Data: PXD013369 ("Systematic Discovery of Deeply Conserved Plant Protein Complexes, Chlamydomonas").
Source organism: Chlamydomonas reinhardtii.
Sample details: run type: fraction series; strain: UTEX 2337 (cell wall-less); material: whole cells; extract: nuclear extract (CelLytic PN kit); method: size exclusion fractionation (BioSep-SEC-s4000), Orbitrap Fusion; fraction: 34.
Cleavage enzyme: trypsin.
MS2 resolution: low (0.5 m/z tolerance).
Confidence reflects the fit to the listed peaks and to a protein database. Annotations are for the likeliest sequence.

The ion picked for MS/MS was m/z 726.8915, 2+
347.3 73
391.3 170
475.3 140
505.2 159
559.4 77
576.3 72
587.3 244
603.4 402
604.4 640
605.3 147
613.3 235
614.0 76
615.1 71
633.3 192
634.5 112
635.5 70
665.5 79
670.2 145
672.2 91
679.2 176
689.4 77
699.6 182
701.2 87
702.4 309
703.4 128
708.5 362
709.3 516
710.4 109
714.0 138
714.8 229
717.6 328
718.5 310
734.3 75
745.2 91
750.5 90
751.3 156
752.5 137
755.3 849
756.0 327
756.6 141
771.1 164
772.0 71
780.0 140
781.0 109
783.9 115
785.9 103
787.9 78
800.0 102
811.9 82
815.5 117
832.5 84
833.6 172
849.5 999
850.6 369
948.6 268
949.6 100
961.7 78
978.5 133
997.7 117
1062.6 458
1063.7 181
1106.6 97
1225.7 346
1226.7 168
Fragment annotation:
mz,ion
347.3,y3 +TVK
475.3,y4 +Q
603.4,y5 +Q
702.4,y6 +V
849.5,y7 +F
948.6,y8 +V
1062.6,y9 +N
1225.7,y10 +Y
613.3,y10++
670.2,y11++ +L
391.3,b3 +NLY
505.2,b4 +N
604.4,b5 +V
751.3,b6 +F
978.5,b8 +VQ
1106.6,b9 +Q
587.3,b5-NH3
734.3,b6-NH3
833.6,b7-NH3
961.7,b8-NH3
576.3,a5
832.5,b7-H2O or y7-NH3
717.6,prec-H2O++
605.3,b5 isotope
703.4,y6 isotope
949.6,y8 isotope
1063.7,y9 isotope
1226.7,y10 isotope
Plausible peptides: {"NLYNVFVQQTVK": "99%"}
Theoretical neutral mass: 1451.7773 Da; Share of listed intensity explained: 51%; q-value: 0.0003; Residues the ladder does not order: T10-K12